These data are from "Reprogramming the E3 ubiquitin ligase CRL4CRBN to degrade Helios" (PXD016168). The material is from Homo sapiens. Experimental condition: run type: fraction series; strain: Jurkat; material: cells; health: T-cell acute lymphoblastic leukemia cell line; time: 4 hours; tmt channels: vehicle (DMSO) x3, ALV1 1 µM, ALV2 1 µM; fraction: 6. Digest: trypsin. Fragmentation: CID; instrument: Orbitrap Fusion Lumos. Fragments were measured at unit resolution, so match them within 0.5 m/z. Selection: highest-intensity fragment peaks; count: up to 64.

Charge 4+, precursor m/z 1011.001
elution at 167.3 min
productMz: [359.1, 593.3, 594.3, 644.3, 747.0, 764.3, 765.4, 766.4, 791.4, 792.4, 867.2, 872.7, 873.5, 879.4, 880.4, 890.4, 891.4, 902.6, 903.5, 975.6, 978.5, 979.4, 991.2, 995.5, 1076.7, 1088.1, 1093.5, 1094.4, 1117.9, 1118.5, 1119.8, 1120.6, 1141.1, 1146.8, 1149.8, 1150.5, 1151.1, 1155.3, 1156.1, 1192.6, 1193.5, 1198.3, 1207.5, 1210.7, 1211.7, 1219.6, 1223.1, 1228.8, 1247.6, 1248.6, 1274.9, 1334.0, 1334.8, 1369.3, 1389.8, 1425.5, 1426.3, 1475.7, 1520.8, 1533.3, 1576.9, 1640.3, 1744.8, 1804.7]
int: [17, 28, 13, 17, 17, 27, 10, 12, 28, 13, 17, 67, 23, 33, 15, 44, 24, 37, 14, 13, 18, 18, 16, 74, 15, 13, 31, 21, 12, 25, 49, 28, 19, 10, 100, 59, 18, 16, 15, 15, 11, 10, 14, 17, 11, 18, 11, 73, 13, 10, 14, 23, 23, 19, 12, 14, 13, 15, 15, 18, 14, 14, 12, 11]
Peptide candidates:
* (tmt)-DANNFVLDEQTQQAPHLM(ox)PPPFLVDVDGNPHPSR - near certain, 99%
Chemical formula: C175[13C]4H271N48[15N]O56S
Calculated monoisotopic mass: 4039.9690 Da
Cleavages seen: 17 of 33
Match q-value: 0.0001
Residues the ladder does not order: D1-N4, L7-D8, T11-Q13, P15-M18, P20-L23, G28-N29, P30-H31, P32-R34
Assignments: 1149.8: b18^2+, 872.7: y16^2+, 1119.8: y20^2+, 890.4: b6, 902.6: b14^2+, 879.4: y8, 1093.5: y10, 791.4: b5, 593.3: y5, 764.3: y7, 1118.5: b8, 891.4: b6 isotope, 1334.0: y24^2+, 1094.4: y10 isotope, 978.5: y9, 1219.6: a9 or y22^2+, 747.0: y20^3+, 644.3: b4, 359.1: y3, 1155.3: y21^2+, 1192.6: y11, 880.4: y8 isotope, 1425.5: b23^2+, 594.3: y5 isotope, 792.4: b5 isotope, 1247.6: b9, 975.6: a7 or y26^3+, 1193.5: y11 isotope, 1198.3: b19^2+, 765.4: y7 isotope, 1248.6: b9 isotope